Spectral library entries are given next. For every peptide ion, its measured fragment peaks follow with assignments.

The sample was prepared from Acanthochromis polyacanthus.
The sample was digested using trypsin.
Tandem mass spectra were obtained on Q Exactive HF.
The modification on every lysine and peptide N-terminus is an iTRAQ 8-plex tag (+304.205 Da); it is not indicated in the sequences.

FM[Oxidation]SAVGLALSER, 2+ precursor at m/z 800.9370
<peaks>
{1232.6622, 1000}
{175.1192, 870} [y1]
{201.1832, 756}
{452.2780, 706} [b1]
{1085.5894, 525} [y11-CH4SO]
{219.1934, 524}
{147.1085, 430}
{424.2825, 421} [a1]
{745.4212, 322} [y7]
{145.1107, 313}
{143.0986, 266}
{203.1837, 260}
{1002.5599, 236} [y10]
{1296.6556, 236}
{305.2120, 232} [intact tag]
{535.3166, 195} [b2-CH4SO]
{161.1102, 190}
{205.1903, 187}
{768.9351, 180} [prec-CH4SO++]
{141.0924, 174}
{221.1938, 169}
{844.4811, 165} [y8]
{915.5179, 161} [y9]
{141.1026, 156}
{139.0863, 151}
{1318.6741, 147}
{149.1158, 134}
{304.1598, 129} [y2]
{575.3125, 127} [y5]
{158.0922, 78} [y1-NH3]
{1297.6420, 76}
{145.0986, 72}
{1392.7552, 71}
{1390.7543, 71}
{792.4409, 70}
{962.5561, 68} [b7-CH4SO]
{1149.5809, 68} [y11]
{849.4739, 67} [b6-CH4SO]
{136.0758, 65}
{374.1670, 64} [y3-NH3]
</peaks>
P(correct): 0.99